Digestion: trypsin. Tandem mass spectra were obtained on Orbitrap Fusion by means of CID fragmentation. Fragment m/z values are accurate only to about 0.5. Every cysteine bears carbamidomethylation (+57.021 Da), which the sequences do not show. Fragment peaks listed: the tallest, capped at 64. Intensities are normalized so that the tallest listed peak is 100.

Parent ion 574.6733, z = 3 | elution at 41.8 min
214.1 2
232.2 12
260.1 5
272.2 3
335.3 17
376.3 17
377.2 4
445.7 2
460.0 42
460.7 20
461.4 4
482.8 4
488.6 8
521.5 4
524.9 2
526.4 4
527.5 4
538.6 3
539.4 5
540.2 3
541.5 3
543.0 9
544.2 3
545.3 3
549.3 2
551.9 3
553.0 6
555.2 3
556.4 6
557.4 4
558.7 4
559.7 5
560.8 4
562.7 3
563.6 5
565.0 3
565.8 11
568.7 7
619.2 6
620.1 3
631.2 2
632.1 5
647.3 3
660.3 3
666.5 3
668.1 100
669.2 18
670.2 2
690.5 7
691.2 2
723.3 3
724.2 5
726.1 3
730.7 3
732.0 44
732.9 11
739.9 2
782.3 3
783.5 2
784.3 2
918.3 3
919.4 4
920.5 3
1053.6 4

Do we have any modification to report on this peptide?
No modifications to list.

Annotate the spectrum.
232.2,a2
260.1,b2
272.2,y2
335.3,b6²⁺ or y5²⁺
460.7,b9-H2O²⁺
488.6,y13³⁺
668.1,y12²⁺
732.0,y13²⁺
782.3,b7

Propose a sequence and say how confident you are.
CVKPALIVGDIQRPR (firm)

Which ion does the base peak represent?
The peak at m/z 668.1 is y12²⁺: the last 12 residues (PALIVGDIQRPR), charge 2+.

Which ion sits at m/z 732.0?
At m/z 732.0: y13²⁺, corresponding to the last 13 residues (KPALIVGDIQRPR), charge 2+.

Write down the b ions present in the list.
b2 and b7.